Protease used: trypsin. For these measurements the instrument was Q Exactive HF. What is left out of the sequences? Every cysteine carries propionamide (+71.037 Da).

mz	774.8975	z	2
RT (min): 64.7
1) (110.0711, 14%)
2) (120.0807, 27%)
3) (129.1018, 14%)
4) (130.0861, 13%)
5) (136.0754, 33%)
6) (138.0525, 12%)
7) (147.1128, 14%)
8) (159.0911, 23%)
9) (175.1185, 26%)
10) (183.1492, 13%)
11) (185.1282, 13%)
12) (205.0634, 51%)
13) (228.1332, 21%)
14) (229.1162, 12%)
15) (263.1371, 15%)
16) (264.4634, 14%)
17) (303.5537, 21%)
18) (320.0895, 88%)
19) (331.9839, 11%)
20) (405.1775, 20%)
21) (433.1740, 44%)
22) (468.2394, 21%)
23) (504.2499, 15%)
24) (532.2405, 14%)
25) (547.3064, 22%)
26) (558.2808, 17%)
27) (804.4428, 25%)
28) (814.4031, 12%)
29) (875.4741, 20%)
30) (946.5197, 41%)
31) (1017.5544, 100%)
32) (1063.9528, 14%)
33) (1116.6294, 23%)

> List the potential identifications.
M[Oxidation]GDLVAAASAVTEAVK
How sure: firm

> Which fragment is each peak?
y1-H2O+: 129.1018
y1-NH3+: 130.0861
y1+: 147.1128
b2+: 205.0634
internal-DL: 229.1162
b3+: 320.0895
a4+: 405.1775
b4+: 433.1740
a5+: 504.2499
b5+: 532.2405
y5+: 547.3064
y8+: 804.4428
y9+: 875.4741
y10+: 946.5197
y11+: 1017.5544
y12+: 1116.6294

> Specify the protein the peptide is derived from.
Trans-L-3-hydroxyproline dehydratase (L3HYPDH, Q3SX04), residues 209 to 224.

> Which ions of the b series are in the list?
b2, b3, b4 and b5.